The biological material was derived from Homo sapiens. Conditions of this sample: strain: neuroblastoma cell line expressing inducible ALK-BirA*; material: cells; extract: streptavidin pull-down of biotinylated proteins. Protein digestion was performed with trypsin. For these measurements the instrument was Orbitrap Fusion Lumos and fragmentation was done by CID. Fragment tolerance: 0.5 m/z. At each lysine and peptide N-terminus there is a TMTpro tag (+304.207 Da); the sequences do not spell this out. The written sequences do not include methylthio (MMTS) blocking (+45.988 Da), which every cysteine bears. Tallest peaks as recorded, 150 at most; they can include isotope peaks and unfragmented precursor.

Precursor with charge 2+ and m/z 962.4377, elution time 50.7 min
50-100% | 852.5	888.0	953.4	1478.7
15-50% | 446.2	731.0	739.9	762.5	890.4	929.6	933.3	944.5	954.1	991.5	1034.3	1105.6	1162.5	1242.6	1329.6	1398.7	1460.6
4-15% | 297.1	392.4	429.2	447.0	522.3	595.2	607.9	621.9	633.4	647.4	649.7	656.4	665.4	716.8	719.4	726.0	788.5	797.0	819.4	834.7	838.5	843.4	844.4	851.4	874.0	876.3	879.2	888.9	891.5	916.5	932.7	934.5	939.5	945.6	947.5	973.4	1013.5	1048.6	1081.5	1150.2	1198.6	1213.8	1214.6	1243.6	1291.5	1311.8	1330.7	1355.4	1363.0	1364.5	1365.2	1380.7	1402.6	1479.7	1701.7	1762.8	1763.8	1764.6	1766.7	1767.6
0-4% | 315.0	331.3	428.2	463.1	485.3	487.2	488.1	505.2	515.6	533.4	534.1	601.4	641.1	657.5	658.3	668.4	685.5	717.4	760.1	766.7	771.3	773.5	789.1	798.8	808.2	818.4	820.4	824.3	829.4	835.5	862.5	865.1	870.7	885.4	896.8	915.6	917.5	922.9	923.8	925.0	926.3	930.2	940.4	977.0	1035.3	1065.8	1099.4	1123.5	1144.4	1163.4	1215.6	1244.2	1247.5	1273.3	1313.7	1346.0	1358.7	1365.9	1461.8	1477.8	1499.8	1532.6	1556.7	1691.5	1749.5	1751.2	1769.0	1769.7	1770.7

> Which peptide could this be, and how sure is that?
{"SLQEGATGGHSCPQAM": "firm, 99%"}

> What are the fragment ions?
392.4 -> b1, 428.2 -> y4-H2O, 429.2 -> y4-NH3, 446.2 -> y4, 505.2 -> b2, 595.2 -> y5, 621.9 -> b10 2+, 633.4 -> b3, 665.4 -> b11 2+, 731.0 -> b12-H2O 2+, 739.9 -> b12 2+, 762.5 -> b4, 788.5 -> b13 2+, 819.4 -> b5, 820.4 -> b5 iso1, 852.5 -> b14 2+, 862.5 -> a6, 876.3 -> y8, 888.0 -> b15 2+, 890.4 -> b6, 891.5 -> b6 iso1, 933.3 -> y9, 934.5 -> y9 iso1, 953.4 -> prec-H2O 2+, 973.4 -> b7-H2O, 991.5 -> b7, 1034.3 -> y10, 1035.3 -> y10 iso1, 1048.6 -> b8, 1105.6 -> b9, 1162.5 -> y12, 1163.4 -> y12 iso1, 1242.6 -> b10, 1243.6 -> b10 iso1, 1291.5 -> y13, 1329.6 -> b11, 1330.7 -> b11 iso1, 1460.6 -> b12-H2O, 1461.8 -> b12-H2O iso1, 1478.7 -> b12, 1479.7 -> b12 iso1, 1532.6 -> y15

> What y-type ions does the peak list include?
y4, y5, y8, y9, y10, y12, y13 and y15.

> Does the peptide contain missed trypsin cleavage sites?
Count: 0.

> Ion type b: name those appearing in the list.
b1, b2, b3, b4, b5, b6, b7, b8, b9, b10, b11, b12, b13, b14 and b15.

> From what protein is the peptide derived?
ALK tyrosine kinase receptor (ALK, Q9UM73), residues 895 to 910.